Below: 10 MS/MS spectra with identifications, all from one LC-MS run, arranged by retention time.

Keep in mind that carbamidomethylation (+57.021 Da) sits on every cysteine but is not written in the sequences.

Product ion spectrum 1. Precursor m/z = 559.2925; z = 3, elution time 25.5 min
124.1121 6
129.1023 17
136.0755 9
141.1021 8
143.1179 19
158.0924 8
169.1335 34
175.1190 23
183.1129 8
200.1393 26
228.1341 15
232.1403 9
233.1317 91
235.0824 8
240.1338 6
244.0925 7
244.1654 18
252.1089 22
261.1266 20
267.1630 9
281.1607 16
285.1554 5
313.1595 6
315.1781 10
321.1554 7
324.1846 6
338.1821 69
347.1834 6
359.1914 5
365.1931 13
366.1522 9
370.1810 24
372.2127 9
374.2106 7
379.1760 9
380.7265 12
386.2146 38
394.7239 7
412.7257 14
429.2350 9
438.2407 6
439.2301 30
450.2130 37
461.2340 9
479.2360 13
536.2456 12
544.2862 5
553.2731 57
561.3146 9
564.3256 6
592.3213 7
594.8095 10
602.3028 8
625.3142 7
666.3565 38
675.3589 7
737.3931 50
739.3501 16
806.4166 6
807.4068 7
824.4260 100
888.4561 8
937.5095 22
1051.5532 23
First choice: M(ox)IINHNISALNTYR
P(correct): 99%
Runners-up: none found
Mods: oxidation on M1
Matched intensity: 67%
Residues the ladder does not order: M1-I2
Peaks accounted for:
* 175.1190 = y1
* 338.1821 = y2
* 439.2301 = y3
* 553.2731 = y4
* 666.3565 = y5
* 737.3931 = y6
* 824.4260 = y7
* 937.5095 = y8
* 1051.5532 = y9
* 594.8095 = y10^2
* 261.1266 = b2
* 374.2106 = b3
* 625.3142 = b5
* 313.1595 = b5^2
* 739.3501 = b6
* 370.1810 = b6^2
* 158.0924 = y1-NH3
* 321.1554 = y2-NH3
* 536.2456 = y4-NH3
* 806.4166 = y7-H2O
* 807.4068 = y7-NH3
* 561.3146 = b5-CH4SO
* 675.3589 = b6-CH4SO
* 461.2340 = b8-H2O^2
* 233.1317 = a2
* 200.1393 = internal IN-CO
* 228.1341 = internal IN
* 252.1089 = internal NH
* 365.1931 = internal INH
* 366.1522 = internal NHN
* 479.2360 = internal INHN
* 136.0755 = Y immonium

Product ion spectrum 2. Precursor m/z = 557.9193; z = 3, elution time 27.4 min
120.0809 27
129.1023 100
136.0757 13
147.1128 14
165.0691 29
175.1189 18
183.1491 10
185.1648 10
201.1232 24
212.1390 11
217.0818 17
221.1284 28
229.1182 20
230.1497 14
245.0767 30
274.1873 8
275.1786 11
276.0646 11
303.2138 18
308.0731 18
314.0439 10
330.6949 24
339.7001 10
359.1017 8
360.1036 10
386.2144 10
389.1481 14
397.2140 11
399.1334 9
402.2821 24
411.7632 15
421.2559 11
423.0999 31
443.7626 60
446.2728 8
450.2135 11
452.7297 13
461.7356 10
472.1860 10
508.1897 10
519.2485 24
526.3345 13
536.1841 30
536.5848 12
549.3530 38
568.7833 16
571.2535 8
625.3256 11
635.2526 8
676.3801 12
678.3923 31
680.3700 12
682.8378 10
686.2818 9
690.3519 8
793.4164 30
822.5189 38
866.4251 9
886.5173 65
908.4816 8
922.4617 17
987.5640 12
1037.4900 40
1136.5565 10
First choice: M(ox)CDLVDEDEFVRK
P(correct): 99%
Runners-up: none found
Mods: oxidation on M1
Matched intensity: 54%
Residues the ladder does not order: M1-C2
Peaks accounted for:
* 147.1128 = y1
* 303.2138 = y2
* 402.2821 = y3
* 549.3530 = y4
* 275.1786 = y4^2
* 678.3923 = y5
* 339.7001 = y5^2
* 793.4164 = y6
* 397.2140 = y6^2
* 922.4617 = y7
* 461.7356 = y7^2
* 1037.4900 = y8
* 519.2485 = y8^2
* 1136.5565 = y9
* 568.7833 = y9^2
* 625.3256 = y10^2
* 682.8378 = y11^2
* 308.0731 = b2
* 423.0999 = b3
* 536.1841 = b4
* 635.2526 = b5
* 129.1023 = y1-H2O
* 330.6949 = y5-H2O^2
* 452.7297 = y7-H2O^2
* 359.1017 = b3-CH4SO
* 472.1860 = b4-CH4SO
* 571.2535 = b5-CH4SO
* 686.2818 = b6-CH4SO
* 508.1897 = a4
* 536.5848 = parent-CH4SO^3
* 360.1036 = internal DED
* 389.1481 = internal CDL
* 120.0809 = F immonium

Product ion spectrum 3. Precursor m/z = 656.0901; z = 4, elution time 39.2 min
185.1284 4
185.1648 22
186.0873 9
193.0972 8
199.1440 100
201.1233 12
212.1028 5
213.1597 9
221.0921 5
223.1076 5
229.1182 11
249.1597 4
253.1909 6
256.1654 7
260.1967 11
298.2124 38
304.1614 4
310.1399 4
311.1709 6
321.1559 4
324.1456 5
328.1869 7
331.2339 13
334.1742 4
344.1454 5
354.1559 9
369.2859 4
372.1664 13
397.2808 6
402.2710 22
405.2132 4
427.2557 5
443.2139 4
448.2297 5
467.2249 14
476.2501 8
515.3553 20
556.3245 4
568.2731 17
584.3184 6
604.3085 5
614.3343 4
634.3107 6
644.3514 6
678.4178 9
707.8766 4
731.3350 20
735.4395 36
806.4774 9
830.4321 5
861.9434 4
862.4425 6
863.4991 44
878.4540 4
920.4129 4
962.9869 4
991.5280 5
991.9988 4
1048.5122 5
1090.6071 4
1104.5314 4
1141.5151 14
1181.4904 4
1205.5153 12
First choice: VVVVEDGPTLTHGGM(ox)SYGAGYIAAIK
P(correct): 90%
Runners-up: none found
Mods: oxidation on M15
Matched intensity: 61%
Residues the ladder does not order: D6-Y17, I25-K26
Peaks accounted for:
* 260.1967 = y2
* 331.2339 = y3
* 402.2710 = y4
* 515.3553 = y5
* 678.4178 = y6
* 735.4395 = y7
* 806.4774 = y8
* 863.4991 = y9
* 1048.5122 = y21^2
* 199.1440 = b2
* 298.2124 = b3
* 397.2808 = b4
* 878.4540 = b9-H2O
* 369.2859 = a4
* 185.1284 = internal IA
* 186.0873 = internal GAG
* 193.0972 = internal YG-CO
* 201.1233 = internal VE-CO
* 221.0921 = internal YG
* 229.1182 = internal VE
* 256.1654 = internal IAA
* 328.1869 = internal VVE
* 334.1742 = internal GYI
* 344.1454 = internal VED
* 405.2132 = internal AGYI
* 427.2557 = internal VVVE
* 443.2139 = internal VVED

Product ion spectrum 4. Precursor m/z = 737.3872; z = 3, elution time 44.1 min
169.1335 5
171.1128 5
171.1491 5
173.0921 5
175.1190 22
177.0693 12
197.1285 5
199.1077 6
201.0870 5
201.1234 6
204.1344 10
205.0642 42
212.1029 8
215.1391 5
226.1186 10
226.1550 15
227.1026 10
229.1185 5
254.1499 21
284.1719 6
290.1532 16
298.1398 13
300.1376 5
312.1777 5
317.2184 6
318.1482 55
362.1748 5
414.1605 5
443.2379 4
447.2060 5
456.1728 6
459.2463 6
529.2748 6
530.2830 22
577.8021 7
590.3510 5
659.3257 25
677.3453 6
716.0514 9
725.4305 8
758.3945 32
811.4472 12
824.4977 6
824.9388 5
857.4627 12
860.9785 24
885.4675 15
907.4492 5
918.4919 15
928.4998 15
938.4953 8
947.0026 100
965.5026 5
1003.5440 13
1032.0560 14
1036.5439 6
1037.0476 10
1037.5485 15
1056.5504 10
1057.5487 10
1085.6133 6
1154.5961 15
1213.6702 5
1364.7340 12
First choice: M(ox)GIGDVTRPLPEAVVEAFHR
P(correct): 99%
Runners-up: none found
Mods: oxidation on M1
Matched intensity: 76%
Residues the ladder does not order: T7-R8, P9-L10
Peaks accounted for:
* 175.1190 = y1
* 312.1777 = y2
* 459.2463 = y3
* 530.2830 = y4
* 659.3257 = y5
* 758.3945 = y6
* 857.4627 = y7
* 928.4998 = y8
* 1057.5487 = y9
* 529.2748 = y9^2
* 1154.5961 = y10
* 577.8021 = y10^2
* 1364.7340 = y12
* 811.4472 = y14^2
* 860.9785 = y15^2
* 918.4919 = y16^2
* 947.0026 = y17^2
* 1003.5440 = y18^2
* 1032.0560 = y19^2
* 205.0642 = b2
* 318.1482 = b3
* 1056.5504 = b10
* 677.3453 = b13^2
* 938.4953 = y17-NH3^2
* 254.1499 = b3-CH4SO
* 300.1376 = b3-H2O
* 177.0693 = a2
* 290.1532 = a3
* 716.0514 = parent-CH4SO^3
* 171.1128 = internal GI
* 173.0921 = internal EA-CO
* 199.1077 = internal PE-CO
* 201.0870 = internal EA
* 201.1234 = internal VT
* 227.1026 = internal PE
* 229.1185 = internal VE
* 298.1398 = internal PEA

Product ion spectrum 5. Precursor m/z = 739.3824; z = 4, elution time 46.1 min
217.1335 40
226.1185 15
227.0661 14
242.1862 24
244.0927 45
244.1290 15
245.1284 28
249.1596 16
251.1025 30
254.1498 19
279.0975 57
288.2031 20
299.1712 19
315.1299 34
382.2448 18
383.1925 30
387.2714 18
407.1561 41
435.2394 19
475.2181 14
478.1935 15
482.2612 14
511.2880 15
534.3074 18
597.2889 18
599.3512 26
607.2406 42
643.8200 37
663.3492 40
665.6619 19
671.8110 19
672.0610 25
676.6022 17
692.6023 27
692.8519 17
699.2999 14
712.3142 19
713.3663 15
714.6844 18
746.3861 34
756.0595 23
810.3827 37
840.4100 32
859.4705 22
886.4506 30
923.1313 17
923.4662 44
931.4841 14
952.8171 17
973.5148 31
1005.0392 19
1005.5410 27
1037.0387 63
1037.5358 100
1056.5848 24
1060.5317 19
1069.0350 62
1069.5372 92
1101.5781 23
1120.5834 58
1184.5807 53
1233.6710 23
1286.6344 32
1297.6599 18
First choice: VAQDYIKPGVEVDDKIFNLM(ox)EM(ox)VIR
P(correct): 90%
Runners-up: none found
Mods: oxidation on M20 and oxidation on M22
Matched intensity: 43%
Residues the ladder does not order: V1-Q3, D4-K7, P8-K15, F17-N18, I24-R25
Peaks accounted for:
* 288.2031 = y2
* 387.2714 = y3
* 534.3074 = y4
* 663.3492 = y5
* 810.3827 = y6
* 923.4662 = y7
* 1184.5807 = y9
* 1297.6599 = y10
* 1069.0350 = y18^2
* 299.1712 = b3
* 599.3512 = y5-CH4SO
* 746.3861 = y6-CH4SO
* 859.4705 = y7-CH4SO
* 973.5148 = y8-CH4SO
* 1120.5834 = y9-CH4SO
* 1233.6710 = y10-CH4SO
* 1037.0387 = y18-CH4SO^2
* 1060.5317 = y18-NH3^2
* 1037.5358 = y18-CH4SO^2 iso1
* 1069.5372 = y18^2 iso1

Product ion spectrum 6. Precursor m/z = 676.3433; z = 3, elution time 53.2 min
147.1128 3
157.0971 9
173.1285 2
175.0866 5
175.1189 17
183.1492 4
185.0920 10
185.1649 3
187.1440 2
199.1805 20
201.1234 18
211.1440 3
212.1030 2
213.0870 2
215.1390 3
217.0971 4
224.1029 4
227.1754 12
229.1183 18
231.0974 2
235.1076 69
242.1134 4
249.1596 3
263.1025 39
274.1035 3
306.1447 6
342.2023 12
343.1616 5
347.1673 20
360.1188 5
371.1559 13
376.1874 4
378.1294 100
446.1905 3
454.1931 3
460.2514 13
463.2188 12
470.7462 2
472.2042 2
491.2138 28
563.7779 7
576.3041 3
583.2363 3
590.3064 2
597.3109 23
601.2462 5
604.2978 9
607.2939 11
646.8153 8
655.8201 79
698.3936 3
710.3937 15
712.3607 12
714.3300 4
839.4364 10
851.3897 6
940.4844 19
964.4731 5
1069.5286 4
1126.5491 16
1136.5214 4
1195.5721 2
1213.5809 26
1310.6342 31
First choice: DFDIIIPSGETEIHIGDR
P(correct): 99%
Runners-up: none found
Mods: none
Matched intensity: 91%
Residues the ladder does not order: D1-F2, G16-D17
Peaks accounted for:
* 175.1189 = y1
* 347.1673 = y3
* 460.2514 = y4
* 597.3109 = y5
* 710.3937 = y6
* 839.4364 = y7
* 940.4844 = y8
* 470.7462 = y8^2
* 1069.5286 = y9
* 1126.5491 = y10
* 563.7779 = y10^2
* 1213.5809 = y11
* 607.2939 = y11^2
* 1310.6342 = y12
* 655.8201 = y12^2
* 712.3607 = y13^2
* 263.1025 = b2
* 378.1294 = b3
* 491.2138 = b4
* 604.2978 = b5
* 1195.5721 = y11-H2O
* 646.8153 = y12-H2O^2
* 360.1188 = b3-H2O
* 235.1076 = a2
* 463.2188 = a4
* 576.3041 = a5
* 157.0971 = internal PS-CO
* 183.1492 = internal IP-CO
* 185.0920 = internal PS
* 199.1805 = internal II-CO
* 201.1234 = internal DI-CO
* 211.1440 = internal IP
* 213.0870 = internal ET-H2O
* 224.1029 = internal PSG-H2O
* 227.1754 = internal II
* 229.1183 = internal DI
* 231.0974 = internal ET
* 242.1134 = internal PSG
* 274.1035 = internal SGE
* 342.2023 = internal DII
* 371.1559 = internal PSGE
* 376.1874 = internal FDI
* 472.2042 = internal PSGET
* 601.2462 = internal PSGETE

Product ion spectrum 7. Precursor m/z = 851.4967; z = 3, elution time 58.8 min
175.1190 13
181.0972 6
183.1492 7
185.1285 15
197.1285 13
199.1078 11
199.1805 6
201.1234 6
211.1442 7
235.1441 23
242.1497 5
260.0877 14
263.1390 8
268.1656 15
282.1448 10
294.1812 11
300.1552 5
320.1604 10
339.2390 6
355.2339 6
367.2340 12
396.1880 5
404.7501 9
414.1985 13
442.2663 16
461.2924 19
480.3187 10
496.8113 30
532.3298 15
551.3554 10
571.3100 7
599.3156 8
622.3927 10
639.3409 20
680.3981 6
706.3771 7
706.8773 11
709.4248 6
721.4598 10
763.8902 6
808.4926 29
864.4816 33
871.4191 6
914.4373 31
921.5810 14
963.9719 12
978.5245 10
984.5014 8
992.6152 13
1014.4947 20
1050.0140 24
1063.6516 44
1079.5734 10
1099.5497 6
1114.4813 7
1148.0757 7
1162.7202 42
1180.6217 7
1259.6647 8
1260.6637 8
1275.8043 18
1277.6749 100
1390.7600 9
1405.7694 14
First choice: KIAEPLGVIAAVIPTTNPTSTAIFK
P(correct): 98%
Runners-up: none found
Mods: none
Matched intensity: 67%
Residues the ladder does not order: K1-E4, P5-G7, P18-I23, F24-K25
Peaks accounted for:
* 294.1812 = y2
* 864.4816 = y8
* 978.5245 = y9
* 1079.5734 = y10
* 1180.6217 = y11
* 1277.6749 = y12
* 639.3409 = y12^2
* 1390.7600 = y13
* 442.2663 = b4
* 709.4248 = b7
* 808.4926 = b8
* 404.7501 = b8^2
* 921.5810 = b9
* 461.2924 = b9^2
* 992.6152 = b10
* 496.8113 = b10^2
* 1063.6516 = b11
* 532.3298 = b11^2
* 1162.7202 = b12
* 1275.8043 = b13
* 1259.6647 = y12-H2O
* 181.0972 = internal PT-H2O
* 183.1492 = internal PL-CO
* 185.1285 = internal IA
* 199.1078 = internal PT
* 211.1442 = internal PL
* 242.1497 = internal AAV
* 268.1656 = internal PLG
* 282.1448 = internal PTT-H2O
* 300.1552 = internal PTT
* 355.2339 = internal VIAA
* 367.2340 = internal PLGV
* 414.1985 = internal PTTN
* 480.3187 = internal PLGVI
* 551.3554 = internal PLGVIA
* 571.3100 = internal PTSTAI
* 1260.6637 = y12-H2O iso1

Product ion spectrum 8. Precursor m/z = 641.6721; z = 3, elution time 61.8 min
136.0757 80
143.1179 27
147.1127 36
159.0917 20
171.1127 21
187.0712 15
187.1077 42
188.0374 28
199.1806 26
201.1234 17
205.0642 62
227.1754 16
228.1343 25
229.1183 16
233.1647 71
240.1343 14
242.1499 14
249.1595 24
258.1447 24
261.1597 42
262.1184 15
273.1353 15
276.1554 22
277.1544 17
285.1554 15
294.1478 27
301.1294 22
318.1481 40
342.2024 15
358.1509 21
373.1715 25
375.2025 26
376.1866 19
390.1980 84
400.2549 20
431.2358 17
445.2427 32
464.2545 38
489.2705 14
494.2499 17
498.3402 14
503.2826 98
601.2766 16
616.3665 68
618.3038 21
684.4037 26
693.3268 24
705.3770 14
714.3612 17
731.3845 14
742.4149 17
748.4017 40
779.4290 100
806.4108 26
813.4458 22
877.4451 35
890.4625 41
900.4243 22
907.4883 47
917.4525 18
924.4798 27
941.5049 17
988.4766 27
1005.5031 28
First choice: LFNWGIEGVQYIINEK
P(correct): 99%
Runners-up: none found
Mods: none
Matched intensity: 62%
Residues the ladder does not order: L1-F2, W4-G5, E7-G8
Peaks accounted for:
* 147.1127 = y1
* 276.1554 = y2
* 390.1980 = y3
* 503.2826 = y4
* 616.3665 = y5
* 779.4290 = y6
* 907.4883 = y7
* 261.1597 = b2
* 375.2025 = b3
* 618.3038 = b5
* 731.3845 = b6
* 917.4525 = b8
* 258.1447 = y2-H2O
* 373.1715 = y3-NH3
* 890.4625 = y7-NH3
* 445.2427 = y7-H2O^2
* 601.2766 = b5-NH3
* 714.3612 = b6-NH3
* 900.4243 = b8-NH3
* 233.1647 = a2
* 143.1179 = internal GI-CO
* 171.1127 = internal GI
* 187.0712 = internal EG
* 199.1806 = internal II-CO
* 227.1754 = internal II
* 228.1343 = internal VQ
* 249.1595 = internal YI-CO
* 262.1184 = internal FN
* 273.1353 = internal NW-CO
* 277.1544 = internal YI
* 285.1554 = internal GVQ
* 301.1294 = internal NW
* 358.1509 = internal NWG
* 136.0757 = Y immonium
* 159.0917 = W immonium

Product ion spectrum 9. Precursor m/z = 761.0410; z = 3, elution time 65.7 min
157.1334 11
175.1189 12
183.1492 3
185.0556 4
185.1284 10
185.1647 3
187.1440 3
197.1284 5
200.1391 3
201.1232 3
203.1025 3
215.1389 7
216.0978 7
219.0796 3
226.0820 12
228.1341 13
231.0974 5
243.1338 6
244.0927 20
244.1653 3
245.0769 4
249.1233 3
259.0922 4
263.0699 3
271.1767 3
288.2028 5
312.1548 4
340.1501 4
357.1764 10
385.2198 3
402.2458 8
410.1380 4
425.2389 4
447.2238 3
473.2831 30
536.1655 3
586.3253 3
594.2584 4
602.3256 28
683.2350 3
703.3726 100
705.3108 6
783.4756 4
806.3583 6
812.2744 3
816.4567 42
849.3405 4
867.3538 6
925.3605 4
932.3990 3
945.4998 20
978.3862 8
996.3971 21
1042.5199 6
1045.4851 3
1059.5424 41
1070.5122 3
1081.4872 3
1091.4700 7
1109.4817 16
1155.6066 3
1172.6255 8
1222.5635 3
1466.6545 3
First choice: ALFDM(ox)TGDEIINEITEANLR
P(correct): 99%
Runners-up: none found
Mods: oxidation on M5
Matched intensity: 87%
Residues the ladder does not order: A1-L2, F3-D4, T6-D8
Peaks accounted for:
* 175.1189 = y1
* 288.2028 = y2
* 402.2458 = y3
* 473.2831 = y4
* 602.3256 = y5
* 703.3726 = y6
* 816.4567 = y7
* 945.4998 = y8
* 1059.5424 = y9
* 1172.6255 = y10
* 185.1284 = b2
* 447.2238 = b4
* 594.2584 = b5
* 867.3538 = b8
* 996.3971 = b9
* 1109.4817 = b10
* 1222.5635 = b11
* 271.1767 = y2-NH3
* 385.2198 = y3-NH3
* 1042.5199 = y9-NH3
* 1155.6066 = y10-NH3
* 849.3405 = b8-H2O
* 932.3990 = b9-CH4SO
* 978.3862 = b9-H2O
* 1045.4851 = b10-CH4SO
* 1091.4700 = b10-H2O
* 157.1334 = a2
* 1081.4872 = a10
* 187.1440 = internal IT-CO
* 197.1284 = internal IT-H2O
* 200.1391 = internal IN-CO
* 203.1025 = internal TE-CO
* 215.1389 = internal IT
* 216.0978 = internal NE-CO
* 226.0820 = internal NE-H2O
* 228.1341 = internal IN
* 231.0974 = internal TE
* 243.1338 = internal EI
* 244.0927 = internal NE
* 245.0769 = internal DE
* 263.0699 = internal DM(ox)
* 357.1764 = internal INE
* 410.1380 = internal FDM(ox)

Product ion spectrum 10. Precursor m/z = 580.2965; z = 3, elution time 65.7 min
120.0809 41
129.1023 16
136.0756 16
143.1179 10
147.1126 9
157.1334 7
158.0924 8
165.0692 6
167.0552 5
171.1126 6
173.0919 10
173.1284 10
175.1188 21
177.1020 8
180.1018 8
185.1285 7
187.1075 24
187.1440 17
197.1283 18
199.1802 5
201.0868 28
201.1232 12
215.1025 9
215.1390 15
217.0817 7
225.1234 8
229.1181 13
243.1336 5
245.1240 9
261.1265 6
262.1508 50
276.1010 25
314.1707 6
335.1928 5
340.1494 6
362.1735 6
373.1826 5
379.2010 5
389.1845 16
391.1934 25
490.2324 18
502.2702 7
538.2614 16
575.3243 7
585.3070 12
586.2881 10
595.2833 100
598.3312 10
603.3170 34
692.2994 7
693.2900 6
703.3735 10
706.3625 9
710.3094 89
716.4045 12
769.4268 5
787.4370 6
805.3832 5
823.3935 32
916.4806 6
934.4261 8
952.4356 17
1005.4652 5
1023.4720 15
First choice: TLM(ox)QLLAELDGFESR
P(correct): 99%
Runners-up: none found
Mods: oxidation on M3
Matched intensity: 81%
Residues the ladder does not order: T1-L2
Peaks accounted for:
* 175.1188 = y1
* 262.1508 = y2
* 391.1934 = y3
* 538.2614 = y4
* 595.2833 = y5
* 710.3094 = y6
* 823.3935 = y7
* 952.4356 = y8
* 1023.4720 = y9
* 215.1390 = b2
* 362.1735 = b3
* 490.2324 = b4
* 603.3170 = b5
* 716.4045 = b6
* 787.4370 = b7
* 916.4806 = b8
* 158.0924 = y1-NH3
* 245.1240 = y2-NH3
* 373.1826 = y3-H2O
* 692.2994 = y6-H2O
* 693.2900 = y6-NH3
* 805.3832 = y7-H2O
* 934.4261 = y8-H2O
* 1005.4652 = y9-H2O
* 197.1283 = b2-H2O
* 585.3070 = b5-H2O
* 586.2881 = b5-NH3
* 769.4268 = b7-H2O
* 187.1440 = a2
* 575.3243 = a5
* 157.1334 = internal LA-CO
* 173.0919 = internal AE-CO
* 185.1285 = internal LA
* 201.0868 = internal AE
* 201.1232 = internal LD-CO
* 217.0817 = internal ES
* 225.1234 = internal EL-H2O
* 229.1181 = internal LD
* 243.1336 = internal EL
* 261.1265 = internal LM(ox)
* 276.1010 = internal M(ox)Q
* 314.1707 = internal LAE
* 389.1845 = internal LM(ox)Q
* 502.2702 = internal LM(ox)QL
* 120.0809 = F immonium

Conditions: Recorded for this sample: organism: SEM1b microbial consortium (Ruminiclostridium thermocellum, Coprothermobacter proteolyticus, Methanothermobacter thermautotrophicus and others); material: cells from culture; medium: spruce cellulose medium; time: 23 h. The digest was prepared with trypsin. These are HCD spectra acquired on Q Exactive.